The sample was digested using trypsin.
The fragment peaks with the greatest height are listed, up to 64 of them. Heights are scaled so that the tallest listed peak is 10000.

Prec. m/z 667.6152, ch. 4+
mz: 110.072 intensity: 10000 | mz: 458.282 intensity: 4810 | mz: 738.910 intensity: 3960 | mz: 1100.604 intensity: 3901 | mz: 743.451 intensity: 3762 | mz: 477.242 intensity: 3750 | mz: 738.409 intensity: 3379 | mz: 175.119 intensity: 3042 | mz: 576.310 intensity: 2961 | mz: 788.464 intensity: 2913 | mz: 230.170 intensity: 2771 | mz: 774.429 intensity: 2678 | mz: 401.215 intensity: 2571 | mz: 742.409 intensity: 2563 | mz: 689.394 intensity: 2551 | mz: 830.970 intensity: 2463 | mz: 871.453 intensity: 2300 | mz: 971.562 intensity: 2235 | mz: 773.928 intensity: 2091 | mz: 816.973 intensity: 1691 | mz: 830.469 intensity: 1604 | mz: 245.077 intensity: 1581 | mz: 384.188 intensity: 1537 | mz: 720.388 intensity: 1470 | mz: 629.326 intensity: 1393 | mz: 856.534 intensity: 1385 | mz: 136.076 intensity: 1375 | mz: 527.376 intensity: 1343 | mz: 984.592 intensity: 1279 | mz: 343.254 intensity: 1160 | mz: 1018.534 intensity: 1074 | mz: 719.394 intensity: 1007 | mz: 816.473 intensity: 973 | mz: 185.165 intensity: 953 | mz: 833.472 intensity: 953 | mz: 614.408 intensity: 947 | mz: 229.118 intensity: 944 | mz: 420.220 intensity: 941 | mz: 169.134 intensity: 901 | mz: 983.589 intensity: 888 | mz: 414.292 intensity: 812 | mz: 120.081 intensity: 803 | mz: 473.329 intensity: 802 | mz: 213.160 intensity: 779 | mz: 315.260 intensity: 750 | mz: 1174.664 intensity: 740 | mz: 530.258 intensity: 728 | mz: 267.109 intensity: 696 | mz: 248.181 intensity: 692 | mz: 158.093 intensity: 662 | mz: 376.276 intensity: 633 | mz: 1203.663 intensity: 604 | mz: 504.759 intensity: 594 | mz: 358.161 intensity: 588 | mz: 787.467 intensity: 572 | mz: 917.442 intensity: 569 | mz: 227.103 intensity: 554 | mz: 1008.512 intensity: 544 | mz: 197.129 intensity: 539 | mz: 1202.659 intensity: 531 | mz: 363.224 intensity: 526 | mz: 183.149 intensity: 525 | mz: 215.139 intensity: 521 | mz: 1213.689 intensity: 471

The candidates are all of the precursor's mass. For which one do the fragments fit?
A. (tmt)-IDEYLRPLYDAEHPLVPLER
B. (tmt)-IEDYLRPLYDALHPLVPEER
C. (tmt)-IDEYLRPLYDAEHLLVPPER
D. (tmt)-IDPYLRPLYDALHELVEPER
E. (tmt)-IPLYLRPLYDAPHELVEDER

Answer: D
The b and y ions that match come to 3 for A, 5 for B, 4 for C, 13 for D and 2 for E.

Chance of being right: 99%
Assignments:
m/z 110.072: immonium H
m/z 136.076: immonium Y
m/z 158.093: y1-NH3
m/z 175.119: y1
m/z 230.170: intact tag
m/z 315.260: a1
m/z 343.254: b1
m/z 384.188: y3-NH3
m/z 401.215: y3
m/z 458.282: b2
m/z 504.759: y8²⁺
m/z 530.258: y4
m/z 629.326: y5
m/z 738.409: b10²⁺
m/z 738.910: b10²⁺ M+1
m/z 742.409: y6
m/z 773.928: b11²⁺
m/z 774.429: b11²⁺ M+1
m/z 830.469: b12²⁺
m/z 830.970: b12²⁺ M+1
m/z 871.453: y7
m/z 1008.512: y8
Probably mixed in: (tmt)-LALSEIDEIVLVGGSTR (3+, m/z 667.72): b2 414.292, y4 420.220, y5 477.242, b3 527.376, y6 576.310, b4 614.408, y7 689.394, b5 743.451, y8 788.464, b6 856.534, b7 971.562, b8 1100.604, b9 1213.689